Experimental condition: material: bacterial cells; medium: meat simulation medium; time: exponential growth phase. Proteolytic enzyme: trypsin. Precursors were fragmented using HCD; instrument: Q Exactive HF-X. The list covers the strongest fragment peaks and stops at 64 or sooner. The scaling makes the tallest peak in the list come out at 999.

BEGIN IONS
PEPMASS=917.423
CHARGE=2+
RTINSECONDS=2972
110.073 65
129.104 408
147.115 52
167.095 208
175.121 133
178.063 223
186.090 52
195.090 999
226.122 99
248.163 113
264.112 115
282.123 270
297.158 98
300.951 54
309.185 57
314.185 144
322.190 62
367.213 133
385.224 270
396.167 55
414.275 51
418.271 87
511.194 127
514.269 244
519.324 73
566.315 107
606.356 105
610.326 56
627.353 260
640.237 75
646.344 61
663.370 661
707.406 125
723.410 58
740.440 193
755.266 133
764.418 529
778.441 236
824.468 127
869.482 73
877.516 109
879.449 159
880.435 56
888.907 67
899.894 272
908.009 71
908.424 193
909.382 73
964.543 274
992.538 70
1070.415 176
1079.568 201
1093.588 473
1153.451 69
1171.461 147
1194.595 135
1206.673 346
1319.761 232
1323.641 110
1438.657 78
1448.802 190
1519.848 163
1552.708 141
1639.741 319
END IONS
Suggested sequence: GHSNDEDSLDTPPFFR (very high, 99%)
Molecular formula: C79H112N22O29
Calculated mass: 1832.7966 Da
Intensity explained: 47%
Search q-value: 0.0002
Protein: Cell division protein FtsZ (ftsZ, A0AAW9K2R4)
Peak annotations:
| m/z | ion |
|---|---|
| 175.121 | y1 |
| 322.190 | y2 |
| 566.315 | y4 |
| 663.370 | y5 |
| 764.418 | y6 |
| 879.449 | y7 |
| 992.538 | y8 |
| 1079.568 | y9 |
| 1194.595 | y10 |
| 1323.641 | y11 |
| 1438.657 | y12 |
| 1552.708 | y13 |
| 1639.741 | y14 |
| 888.907 | y15++ |
| 195.090 | b2 |
| 282.123 | b3 |
| 396.167 | b4 |
| 511.194 | b5 |
| 640.237 | b6 |
| 755.266 | b7 |
| 1070.415 | b10 |
| 1171.461 | b11 |
| 646.344 | y5-NH3 |
| 264.112 | b3-H2O |
| 1153.451 | b11-H2O |
| 167.095 | a2 |
| 110.073 | Imm-H |
Looks chimeric with: ANKAELIESVATSTGLTK (2+), giving y1 147.115, b2 186.090, y2 248.163, b3 314.185, b4 385.224, y4 418.271, b5 514.269, y5 519.324, y6 606.356, b6 627.353, y7 707.406, b7 740.440, y8 778.441, b8 869.482, y10 964.543, y11 1093.588, y12 1206.673, y13 1319.761, y14 1448.802, y15 1519.848